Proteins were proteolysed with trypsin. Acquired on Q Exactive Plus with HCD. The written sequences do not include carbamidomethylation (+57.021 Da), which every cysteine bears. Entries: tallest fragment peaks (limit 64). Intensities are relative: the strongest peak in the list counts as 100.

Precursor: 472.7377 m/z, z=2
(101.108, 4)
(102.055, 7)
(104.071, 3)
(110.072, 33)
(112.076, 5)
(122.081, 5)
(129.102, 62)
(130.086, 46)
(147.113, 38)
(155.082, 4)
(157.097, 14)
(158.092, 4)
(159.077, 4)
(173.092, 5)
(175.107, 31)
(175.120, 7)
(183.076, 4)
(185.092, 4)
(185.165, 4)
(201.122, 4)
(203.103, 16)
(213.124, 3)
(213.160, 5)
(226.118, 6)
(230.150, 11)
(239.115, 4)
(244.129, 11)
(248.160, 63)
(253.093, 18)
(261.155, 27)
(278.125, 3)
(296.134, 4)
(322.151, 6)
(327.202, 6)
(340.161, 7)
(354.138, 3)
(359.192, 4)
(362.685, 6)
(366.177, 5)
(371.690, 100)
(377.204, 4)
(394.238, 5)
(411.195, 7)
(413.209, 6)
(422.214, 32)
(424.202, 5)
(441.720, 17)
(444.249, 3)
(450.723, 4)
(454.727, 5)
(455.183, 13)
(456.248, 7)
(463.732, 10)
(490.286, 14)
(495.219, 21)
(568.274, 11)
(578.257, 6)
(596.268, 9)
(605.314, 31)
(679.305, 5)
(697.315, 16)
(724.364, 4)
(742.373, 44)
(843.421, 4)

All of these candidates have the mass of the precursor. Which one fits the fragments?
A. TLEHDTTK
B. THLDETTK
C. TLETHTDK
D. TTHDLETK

It's D: TTHDLETK. How many b and y ions match? 6 for A, 7 for B, 3 for C and 14 for D.

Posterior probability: 0.99
Labelled peaks: 101.108 imm. K | 102.055 imm. E | 110.072 imm. H | 129.102 y1-H2O | 130.086 y1-NH3 | 147.113 y1 | 175.107 a2 | 185.092 b2-H2O | 203.103 b2 | 230.150 y2-H2O | 239.115 int. TH | 248.160 y2 | 253.093 int. HD | 322.151 b3-H2O | 340.161 b3 | 354.138 int. THD | 359.192 y3-H2O | 362.685 y6-H2O^2+ | 366.177 int. HDL | 371.690 y6^2+ | 377.204 y3 | 413.209 y7-H2O^2+ | 422.214 y7^2+ | 455.183 b4 | 463.732 parent-H2O^2+ | 490.286 y4 | 495.219 int. HDLE | 568.274 b5 | 605.314 y5 | 679.305 b6-H2O | 697.315 b6 | 724.364 y6-H2O | 742.373 y6 | 843.421 y7